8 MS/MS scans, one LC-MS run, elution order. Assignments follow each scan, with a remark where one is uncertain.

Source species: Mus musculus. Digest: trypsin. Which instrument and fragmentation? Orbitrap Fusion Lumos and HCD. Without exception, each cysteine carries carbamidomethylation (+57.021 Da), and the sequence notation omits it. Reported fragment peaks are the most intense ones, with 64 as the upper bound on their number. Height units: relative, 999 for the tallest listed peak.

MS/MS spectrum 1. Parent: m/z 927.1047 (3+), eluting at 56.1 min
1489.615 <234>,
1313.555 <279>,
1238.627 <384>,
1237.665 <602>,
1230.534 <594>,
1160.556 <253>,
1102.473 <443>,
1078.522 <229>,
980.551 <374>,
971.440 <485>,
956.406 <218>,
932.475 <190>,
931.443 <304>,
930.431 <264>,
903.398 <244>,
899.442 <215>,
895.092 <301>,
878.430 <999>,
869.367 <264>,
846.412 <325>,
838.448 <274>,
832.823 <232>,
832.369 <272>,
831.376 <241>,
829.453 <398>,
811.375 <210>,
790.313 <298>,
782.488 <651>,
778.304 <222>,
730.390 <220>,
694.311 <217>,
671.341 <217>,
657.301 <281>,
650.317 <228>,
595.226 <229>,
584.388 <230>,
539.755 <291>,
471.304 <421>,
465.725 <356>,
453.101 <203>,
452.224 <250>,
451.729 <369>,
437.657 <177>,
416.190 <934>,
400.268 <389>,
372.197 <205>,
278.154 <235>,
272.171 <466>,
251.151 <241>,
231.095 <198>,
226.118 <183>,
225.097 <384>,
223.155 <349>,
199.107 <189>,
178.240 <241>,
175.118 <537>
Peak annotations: 175.118 [y1 +R], 272.171 [y2 +P], 400.268 [y3 +K], 471.304 [y4 +A], 584.388 [y5 +L], 782.488 [y7 +PT], 1078.522 [y9 +ES(ph)], 971.440 [b10], 1102.473 [b11 +M], 1230.534 [b12 +Q], 980.551 [y9-H3PO4], 1237.665 [y11-H3PO4], 650.317 [b7-H2O], 1313.555 [b13-H2O], 657.301 [b13-H2O++]
Sequence: SGISHSVTSDMQTIEQES(ph)PTLAKPR, good
Precursor error: +1.0 ppm
Bonds covered: 10 of 24
Species: Mus musculus
Order taken from the database: S1-D10, T13-Q16, E17-S18, P19-T20

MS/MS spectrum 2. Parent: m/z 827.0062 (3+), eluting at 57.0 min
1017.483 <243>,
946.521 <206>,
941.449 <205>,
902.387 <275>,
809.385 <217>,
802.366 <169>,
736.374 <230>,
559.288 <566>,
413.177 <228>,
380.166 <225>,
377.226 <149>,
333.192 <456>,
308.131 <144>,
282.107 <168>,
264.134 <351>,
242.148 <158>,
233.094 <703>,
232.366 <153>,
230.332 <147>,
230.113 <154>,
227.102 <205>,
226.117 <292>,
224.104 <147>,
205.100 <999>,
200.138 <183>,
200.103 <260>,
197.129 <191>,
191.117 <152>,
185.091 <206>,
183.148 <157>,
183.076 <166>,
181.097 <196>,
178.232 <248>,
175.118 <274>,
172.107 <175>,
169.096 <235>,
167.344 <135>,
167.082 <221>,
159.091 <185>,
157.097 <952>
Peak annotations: 333.192 [y2 +WK], 559.288 [y4 +PE], 802.366 [y6 +NE], 1017.483 [y8 +SK], 233.094 [b2 +TM], 380.166 [b3 +F], 205.100 [a2], 413.177 [int(PEW)], 159.091 [imm. W]
Sequence: TMFAQVES(ph)DDEESKNEPEWK, fair or TMFAQVESDDEES(ph)KNEPEWK, speculative
Same sequence; the site is what is uncertain.
Species: Mus musculus

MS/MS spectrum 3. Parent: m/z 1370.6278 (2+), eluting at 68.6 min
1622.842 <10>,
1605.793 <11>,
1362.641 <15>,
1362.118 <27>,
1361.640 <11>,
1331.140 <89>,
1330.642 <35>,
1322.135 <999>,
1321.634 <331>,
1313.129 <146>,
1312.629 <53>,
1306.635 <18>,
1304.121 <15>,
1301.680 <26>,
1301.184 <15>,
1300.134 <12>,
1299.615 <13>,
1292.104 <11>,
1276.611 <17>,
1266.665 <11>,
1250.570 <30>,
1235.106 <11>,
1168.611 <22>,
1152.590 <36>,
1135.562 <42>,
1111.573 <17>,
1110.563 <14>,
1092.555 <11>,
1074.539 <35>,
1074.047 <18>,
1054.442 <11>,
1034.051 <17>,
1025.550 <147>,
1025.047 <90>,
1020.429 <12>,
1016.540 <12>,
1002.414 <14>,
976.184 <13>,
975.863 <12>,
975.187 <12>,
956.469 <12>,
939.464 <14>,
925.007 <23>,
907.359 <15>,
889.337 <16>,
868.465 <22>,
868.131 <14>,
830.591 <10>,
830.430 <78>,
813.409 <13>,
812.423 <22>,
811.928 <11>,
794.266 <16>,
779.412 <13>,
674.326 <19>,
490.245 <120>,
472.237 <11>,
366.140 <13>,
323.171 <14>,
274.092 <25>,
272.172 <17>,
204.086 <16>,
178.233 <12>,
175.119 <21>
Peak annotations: 175.119 [y1 +R], 490.245 [y4 +PMS], 830.430 [y7 +PSR], 1054.442 [y9 +GS(ph)], 1250.570 [y11 +PV], 1074.047 [y20++], 794.266 [b8], 907.359 [b9 +L], 1020.429 [b10 +L], 472.237 [y4-H2O], 812.423 [y7-H2O], 813.409 [y7-NH3], 956.469 [y9-H3PO4], 1152.590 [y11-H3PO4], 1622.842 [y16-H3PO4], 811.928 [y16-H3PO4++], 868.465 [y17-H3PO4++], 925.007 [y18-H3PO4++], 1025.047 [y20-H3PO4++], 889.337 [b9-H2O], 1002.414 [b10-H2O], 1321.634 [parent-H3PO4++], 1362.118 [parent-NH3++], 1025.550 [y20-H3PO4++ 13C], 1322.135 [parent-H3PO4++ 13C]
Sequence: SSSCGDAELLGQATLPVGS(ph)PSRPMSR, good
Precursor error: +1.9 ppm
Bonds covered: 9 of 25
Species: Mus musculus
Order taken from the database: S1-D6, A7-E8, G11-L15, P16-V17, G18-S19, P20-R22, P23-S25

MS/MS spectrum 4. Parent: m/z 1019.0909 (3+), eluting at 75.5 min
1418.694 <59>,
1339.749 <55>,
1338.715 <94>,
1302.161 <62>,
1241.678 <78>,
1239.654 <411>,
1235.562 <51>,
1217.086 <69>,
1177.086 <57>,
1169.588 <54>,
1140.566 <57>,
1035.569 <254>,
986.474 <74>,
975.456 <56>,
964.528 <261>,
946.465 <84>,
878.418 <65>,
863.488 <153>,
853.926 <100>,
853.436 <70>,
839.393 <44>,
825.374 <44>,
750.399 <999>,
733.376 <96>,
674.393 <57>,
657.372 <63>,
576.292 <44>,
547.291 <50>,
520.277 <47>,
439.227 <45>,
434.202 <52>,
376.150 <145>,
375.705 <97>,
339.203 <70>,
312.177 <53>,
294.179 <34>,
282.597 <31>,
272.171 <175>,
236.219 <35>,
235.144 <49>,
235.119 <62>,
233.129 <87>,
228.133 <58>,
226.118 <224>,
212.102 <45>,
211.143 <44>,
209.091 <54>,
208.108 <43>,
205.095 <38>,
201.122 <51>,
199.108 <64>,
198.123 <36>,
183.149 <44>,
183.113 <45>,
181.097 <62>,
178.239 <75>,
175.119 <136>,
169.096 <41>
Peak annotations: 175.119 [y1 +R], 312.177 [y2 +H], 750.399 [y6], 375.705 [y6++], 863.488 [y7 +L], 964.528 [y8 +T], 1035.569 [y9 +A], 1239.654 [y11 +GF], 1338.715 [y12 +V], 733.376 [y6-NH3], 986.474 [y17-NH3++], 201.122 [a2], 183.149 [int(LP-CO)], 205.095 [int(GF)], 211.143 [int(LP)], 212.102 [int(PN)], 228.133 [int(QV)], 376.150 [int(DPY)], 439.227 [int(PNQV)], 520.277 [int(KEYV)], 576.292 [int(PNQVH)]
Sequence: LDPYDS(ph)S(ph)EDDKEYVGFATLPNQVHR, speculative or LDPY(ph)DS(ph)SEDDKEYVGFATLPNQVHR, speculative or LDPY(ph)DSS(ph)EDDKEYVGFATLPNQVHR, speculative or LDPYDS(ph)SEDDKEY(ph)VGFATLPNQVHR, speculative
Same sequence; the site is what is uncertain.

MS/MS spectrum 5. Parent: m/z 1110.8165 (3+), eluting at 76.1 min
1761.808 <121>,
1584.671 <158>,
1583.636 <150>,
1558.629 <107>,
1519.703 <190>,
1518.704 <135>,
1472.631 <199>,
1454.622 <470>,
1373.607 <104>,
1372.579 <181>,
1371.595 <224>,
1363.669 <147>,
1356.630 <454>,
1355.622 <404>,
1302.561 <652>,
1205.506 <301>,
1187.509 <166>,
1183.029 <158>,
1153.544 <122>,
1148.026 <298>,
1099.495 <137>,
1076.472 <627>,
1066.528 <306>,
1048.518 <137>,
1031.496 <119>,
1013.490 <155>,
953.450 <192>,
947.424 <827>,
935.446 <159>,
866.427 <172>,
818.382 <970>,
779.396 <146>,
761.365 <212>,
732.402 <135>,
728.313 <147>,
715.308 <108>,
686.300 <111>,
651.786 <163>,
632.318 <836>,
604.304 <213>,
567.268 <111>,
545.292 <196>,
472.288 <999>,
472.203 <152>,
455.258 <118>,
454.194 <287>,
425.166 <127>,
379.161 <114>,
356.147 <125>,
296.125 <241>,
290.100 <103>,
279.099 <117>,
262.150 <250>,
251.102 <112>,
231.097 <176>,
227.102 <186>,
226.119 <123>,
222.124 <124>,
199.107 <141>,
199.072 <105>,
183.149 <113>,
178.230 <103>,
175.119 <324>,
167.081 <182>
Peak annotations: 175.119 [y1 +R], 262.150 [y2 +S], 472.288 [y4 +PL], 761.365 [y6 +EC], 818.382 [y7 +G], 947.424 [y8 +E], 1076.472 [y9 +E], 1205.506 [y10 +E], 1302.561 [y11 +P], 651.786 [y11++], 545.292 [b5], 632.318 [b6 +S], 779.396 [b7 +F], 866.427 [b8 +S], 953.450 [b9 +S], 1066.528 [b10 +L], 1355.622 [b13 +SSD], 1518.704 [b14 +Y], 455.258 [y4-NH3], 1187.509 [y10-H2O], 1371.595 [y12-H3PO4], 686.300 [y12-H3PO4++], 1472.631 [y13-H3PO4], 935.446 [b9-H2O], 1048.518 [b10-H2O], 199.107 [int(PE-CO)], 227.102 [int(PE)], 231.097 [int(ET)], 251.102 [int(DY-CO)], 279.099 [int(DY)], 290.100 [int(SSD)], 356.147 [int(PEE)], 1356.630 [b13 13C], 1519.703 [b14 13C]
Sequence: KISSESFSSLSSDYLETS(ph)PEEEGECPLSR, firm
Precursor error: +3.2 ppm
Bonds covered: 17 of 28
Species: Mus musculus
Order taken from the database: K1-E5, S11-D13, L15-S18, E24-C25, P26-L27

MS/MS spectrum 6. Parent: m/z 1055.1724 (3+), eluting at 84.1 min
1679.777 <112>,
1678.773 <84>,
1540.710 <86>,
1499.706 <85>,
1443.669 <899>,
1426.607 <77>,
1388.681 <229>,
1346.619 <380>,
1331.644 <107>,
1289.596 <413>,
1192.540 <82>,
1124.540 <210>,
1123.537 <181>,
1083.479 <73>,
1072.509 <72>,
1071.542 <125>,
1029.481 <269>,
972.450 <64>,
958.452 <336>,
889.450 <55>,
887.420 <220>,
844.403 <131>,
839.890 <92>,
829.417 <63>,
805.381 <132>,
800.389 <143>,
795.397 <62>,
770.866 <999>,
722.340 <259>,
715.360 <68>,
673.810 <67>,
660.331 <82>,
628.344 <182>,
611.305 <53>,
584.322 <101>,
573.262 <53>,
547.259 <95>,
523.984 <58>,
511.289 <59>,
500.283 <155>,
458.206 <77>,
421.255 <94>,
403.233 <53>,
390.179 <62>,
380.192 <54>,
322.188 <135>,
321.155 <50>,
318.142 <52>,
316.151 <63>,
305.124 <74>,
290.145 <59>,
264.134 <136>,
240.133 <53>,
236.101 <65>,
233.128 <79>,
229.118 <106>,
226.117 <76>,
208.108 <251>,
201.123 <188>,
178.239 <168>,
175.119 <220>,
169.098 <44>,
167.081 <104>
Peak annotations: 175.119 [y1 +R], 290.145 [y2 +D], 403.233 [y3 +L], 500.283 [y4 +P], 628.344 [y5 +Q], 800.389 [y7 +GD], 887.420 [y8 +S], 958.452 [y9 +A], 1071.542 [y10 +L], 1331.644 [y12 +PY], 1388.681 [y13 +G], 547.259 [b6], 660.331 [b7 +L], 611.305 [y5-NH3], 1499.706 [y14-NH3], 458.206 [b5-H2O], 318.142 [int(GPY)], 511.289 [int(PVSNL)]
Sequence: TMATAALAAS(ph)PAPVSNLQGPYLASGDQPLDR, tentative or TMATAALAASPAPVS(ph)NLQGPYLASGDQPLDR, speculative
Same sequence; the site is what is uncertain.
Species: Mus musculus

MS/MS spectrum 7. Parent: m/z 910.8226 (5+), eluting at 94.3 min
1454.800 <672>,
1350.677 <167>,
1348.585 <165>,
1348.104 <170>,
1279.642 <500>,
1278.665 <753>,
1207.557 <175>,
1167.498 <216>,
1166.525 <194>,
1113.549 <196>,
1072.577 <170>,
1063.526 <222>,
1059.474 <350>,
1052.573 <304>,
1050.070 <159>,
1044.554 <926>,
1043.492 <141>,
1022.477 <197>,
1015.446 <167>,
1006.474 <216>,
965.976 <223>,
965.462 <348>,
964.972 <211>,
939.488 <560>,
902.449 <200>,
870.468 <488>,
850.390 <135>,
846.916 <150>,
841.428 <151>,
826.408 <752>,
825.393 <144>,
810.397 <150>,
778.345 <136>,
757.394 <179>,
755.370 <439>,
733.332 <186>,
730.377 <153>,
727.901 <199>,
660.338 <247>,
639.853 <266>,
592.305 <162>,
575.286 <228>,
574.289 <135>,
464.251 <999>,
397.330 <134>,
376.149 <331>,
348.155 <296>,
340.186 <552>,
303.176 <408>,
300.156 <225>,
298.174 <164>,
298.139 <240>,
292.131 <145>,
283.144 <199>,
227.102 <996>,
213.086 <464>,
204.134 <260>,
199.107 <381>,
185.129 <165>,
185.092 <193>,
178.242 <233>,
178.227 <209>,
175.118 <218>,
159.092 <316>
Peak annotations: 204.134 [y2 +GK], 464.251 [y4 +PY], 592.305 [y5 +Q], 755.370 [y6 +Y], 826.408 [y7 +A], 939.488 [y8 +I], 1052.573 [y9 +I], 1278.665 [y11 +PE], 185.129 [b2 +IA], 300.156 [b3 +D], 733.332 [b12++], 575.286 [y5-NH3], 1348.104 [y23-H2O++], 1348.585 [b23-NH3++], 298.139 [int(APE)], 340.186 [int(PEI)], 376.149 [int(PDY)], 159.092 [imm. W]
Sequence: IADFGMCKENIWDGVTTKTFCGT(ph)PDYIAPEIIAYQPYGK, speculative or IADFGMCKENIWDGVTTKTFCGTPDY(ph)IAPEIIAYQPYGK, speculative or IADFGMCKENIWDGVT(ph)TKTFCGTPDYIAPEIIAYQPYGK, speculative or IADFGMCKENIWDGVTT(ph)KTFCGTPDYIAPEIIAYQPYGK, speculative
Same sequence; the site is what is uncertain.

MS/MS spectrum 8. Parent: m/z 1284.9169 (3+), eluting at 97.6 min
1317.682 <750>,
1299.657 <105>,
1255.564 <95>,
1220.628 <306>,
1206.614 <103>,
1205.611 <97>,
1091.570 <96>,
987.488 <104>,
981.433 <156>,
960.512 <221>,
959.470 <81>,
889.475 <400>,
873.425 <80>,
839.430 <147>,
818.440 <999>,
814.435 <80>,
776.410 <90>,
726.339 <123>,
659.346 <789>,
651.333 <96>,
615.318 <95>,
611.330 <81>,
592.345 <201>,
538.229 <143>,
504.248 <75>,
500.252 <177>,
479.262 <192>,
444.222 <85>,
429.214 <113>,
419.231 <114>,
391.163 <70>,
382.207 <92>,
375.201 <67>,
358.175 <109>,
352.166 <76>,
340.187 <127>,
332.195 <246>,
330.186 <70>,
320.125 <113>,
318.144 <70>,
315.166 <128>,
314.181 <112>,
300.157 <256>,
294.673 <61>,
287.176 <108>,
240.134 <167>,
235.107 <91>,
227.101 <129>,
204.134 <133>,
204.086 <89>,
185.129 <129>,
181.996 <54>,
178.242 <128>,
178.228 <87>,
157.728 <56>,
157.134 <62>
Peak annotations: 204.134 [y2 +GK], 332.195 [y3 +Q], 479.262 [y4 +F], 240.134 [y4++], 592.345 [y5 +L], 818.440 [y7 +PE], 889.475 [y8 +A], 960.512 [y9 +A], 1220.628 [y11 +PY], 1317.682 [y12 +P], 659.346 [y12++], 185.129 [b2 +IA], 300.157 [b3 +D], 504.248 [b5 +FG], 981.433 [b9], 314.181 [y3-H2O], 315.166 [y3-NH3], 429.214 [b4-H2O], 157.134 [a2], 227.101 [int(PE)], 235.107 [int(FS)], 320.125 [int(DFG)], 340.187 [int(PEL)], 352.166 [int(FGF)], 358.175 [int(PPY)], 391.163 [int(NEF)], 500.252 [int(PPYAA)], 615.318 [int(PELFQ)]
Sequence: IADFGFSNEFTFGNKLDTFCGS(ph)PPYAAPELFQGK, tentative or IADFGFSNEFTFGNKLDT(ph)FCGSPPYAAPELFQGK, speculative or IADFGFSNEFT(ph)FGNKLDTFCGSPPYAAPELFQGK, speculative
Same sequence; the site is what is uncertain.
Species: Mus musculus